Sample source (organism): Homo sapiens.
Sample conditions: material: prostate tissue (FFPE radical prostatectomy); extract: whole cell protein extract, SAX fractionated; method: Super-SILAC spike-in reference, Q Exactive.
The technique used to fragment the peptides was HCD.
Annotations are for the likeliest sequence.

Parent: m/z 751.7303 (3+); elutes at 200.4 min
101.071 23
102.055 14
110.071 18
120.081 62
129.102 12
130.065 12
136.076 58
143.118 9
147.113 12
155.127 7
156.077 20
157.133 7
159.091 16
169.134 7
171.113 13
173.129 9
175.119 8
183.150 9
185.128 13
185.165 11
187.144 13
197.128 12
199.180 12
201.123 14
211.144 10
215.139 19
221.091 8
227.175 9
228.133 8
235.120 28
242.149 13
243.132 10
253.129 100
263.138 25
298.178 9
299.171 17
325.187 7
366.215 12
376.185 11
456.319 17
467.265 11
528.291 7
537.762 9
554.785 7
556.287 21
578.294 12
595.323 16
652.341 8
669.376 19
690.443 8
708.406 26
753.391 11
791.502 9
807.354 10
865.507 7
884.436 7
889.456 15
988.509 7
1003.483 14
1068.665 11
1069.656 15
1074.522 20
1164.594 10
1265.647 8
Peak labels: 156.077 is y1, 253.129 is y2, 366.215 is y3, 467.265 is y4, 595.323 is y5, 708.406 is y6, 1164.594 is y11, 1265.647 is y12, 171.113 is b2, 299.171 is b3, 556.287 is b5, 669.376 is b6, 889.456 is b8, 988.509 is b9, 235.120 is y2-H2O, 578.294 is y5-NH3, 652.341 is b6-NH3, 143.118 is a2, 528.291 is a5, 157.133 is int. AI-CO, 173.129 is int. VT-CO, 183.150 is int. IP-CO, 185.128 is int. AI, 187.144 is int. TI-CO, 197.128 is int. TI-H2O, 199.180 is int. IL-CO, 201.123 is int. VT, 211.144 is int. IP, 215.139 is int. TI, 221.091 is int. GY, 227.175 is int. IL, 228.133 is int. NI, 242.149 is int. LQ, 263.138 is int. YV, 101.071 is Q immonium, 110.071 is H immonium, 136.076 is Y immonium, 159.091 is W immonium
Match: LGQWAIGYVTGDGNILQTIPH
Assignment confidence: near certain
Could also be: none found
PTMs: none | Precursor error: +4.5 ppm | Share of listed intensity explained: 67% | Cleavages seen: 13 of 20 | From protein: E3 ubiquitin-protein ligase CBL-B (CBLB, Q13191) | Observed mass: 2252.169 Da | Stretches of unproven order: L1-G2, W4-A5, G7-Y8, G11-I15